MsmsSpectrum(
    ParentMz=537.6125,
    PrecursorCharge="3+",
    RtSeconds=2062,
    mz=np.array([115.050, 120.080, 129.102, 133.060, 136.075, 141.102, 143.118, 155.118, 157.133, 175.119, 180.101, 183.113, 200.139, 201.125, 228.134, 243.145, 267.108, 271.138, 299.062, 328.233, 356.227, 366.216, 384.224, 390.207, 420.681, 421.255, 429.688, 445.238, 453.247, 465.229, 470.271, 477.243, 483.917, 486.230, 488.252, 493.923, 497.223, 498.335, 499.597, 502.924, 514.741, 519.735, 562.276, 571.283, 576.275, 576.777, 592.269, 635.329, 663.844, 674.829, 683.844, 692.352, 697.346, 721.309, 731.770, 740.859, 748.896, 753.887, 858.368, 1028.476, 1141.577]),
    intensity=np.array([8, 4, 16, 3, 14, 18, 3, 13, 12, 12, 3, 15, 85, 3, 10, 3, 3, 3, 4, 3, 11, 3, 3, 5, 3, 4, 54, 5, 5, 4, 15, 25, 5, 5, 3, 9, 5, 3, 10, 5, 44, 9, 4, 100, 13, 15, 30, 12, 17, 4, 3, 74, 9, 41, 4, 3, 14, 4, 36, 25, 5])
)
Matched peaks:
175.119  y1
390.207  y3
477.243  y4
592.269  y5
721.309  y6
858.368  y7
429.688  y7++
486.230  y8++
1028.476  y9
514.741  y9++
571.283  y10++
692.352  y11++
748.896  y12++
499.597  y12+++
228.134  b2
470.271  b3
420.681  y7-H2O++
562.276  y10-H2O++
683.844  y11-NH3++
453.247  b3-NH3
200.139  a2
267.108  int(HE)
328.233  int(LK[+114.0429]-CO)
356.227  int(LK[+114.0429])
421.255  int(LGIH)
Proposed peptide: NLK[+114.0429]LGIHEDSTNR, 99%
Modified residues: a diglycine remnant of ubiquitin on K3
Monoisotopic mass: 1609.8172 Da
Precursor error: -1.0 ppm
Explained intensity: 70%
From protein: Heat shock protein HSP 90-beta (Hsp90ab1, P11499)
Organism: Mus musculus
Stretches of unproven order: T11-N12

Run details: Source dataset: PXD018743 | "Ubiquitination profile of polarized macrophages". Sample origin: Mus musculus. Conditions of this sample: material: macrophages; treatment: interleukin-4; extract: K-ε-GG ubiquitin remnant peptide enrichment. Enzyme: trypsin. MS2 spectra: HCD, acquired on Q Exactive.